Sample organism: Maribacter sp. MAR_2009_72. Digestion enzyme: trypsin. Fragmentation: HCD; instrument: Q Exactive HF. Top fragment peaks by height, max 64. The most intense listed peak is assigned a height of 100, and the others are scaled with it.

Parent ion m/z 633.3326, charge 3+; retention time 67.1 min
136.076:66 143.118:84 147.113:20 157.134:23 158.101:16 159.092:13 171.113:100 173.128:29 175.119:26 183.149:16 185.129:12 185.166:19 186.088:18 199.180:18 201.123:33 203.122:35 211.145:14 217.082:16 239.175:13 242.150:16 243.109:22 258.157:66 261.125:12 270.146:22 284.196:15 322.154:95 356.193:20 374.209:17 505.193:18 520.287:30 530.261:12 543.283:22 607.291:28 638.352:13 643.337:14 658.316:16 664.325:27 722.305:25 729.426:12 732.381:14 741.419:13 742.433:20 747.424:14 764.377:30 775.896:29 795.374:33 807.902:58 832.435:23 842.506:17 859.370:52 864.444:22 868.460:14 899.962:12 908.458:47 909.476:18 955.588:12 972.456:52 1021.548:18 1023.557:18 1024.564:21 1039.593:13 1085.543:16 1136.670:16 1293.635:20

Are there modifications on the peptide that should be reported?
Yes, oxidation on M16.

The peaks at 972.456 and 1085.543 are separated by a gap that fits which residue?
A residue mass of 113.084, that of leucine or isoleucine (L/I), matches the observed gap of 113.087.

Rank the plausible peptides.
VAISSLNQIIHDAVDM(ox)R
Conf.: high, 99%
Alternatives: none found

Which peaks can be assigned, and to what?
y1 175.119
y2 322.154
y5 607.291
y6 722.305
y7 859.370
y8 972.456
y9 1085.543
y9^2 543.283
y11^2 664.325
y13^2 764.377
y14^2 807.902
y15^2 864.444
y16^2 899.962
b2 171.113
b3 284.196
y2-CH4SO 258.157
y6-CH4SO 658.316
y7-CH4SO 795.374
y8-CH4SO 908.458
y9-CH4SO 1021.548
y13-CH4SO^2 732.381
y14-CH4SO^2 775.896
a2 143.118
int LNQ 356.193

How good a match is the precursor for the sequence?
Theoretical m/z 633.3315; mass error +1.7 ppm.

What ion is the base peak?
m/z 171.113 = b2; the first 2 residues (VA), charge 1+.

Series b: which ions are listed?
b2 and b3.

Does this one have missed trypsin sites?
No, none.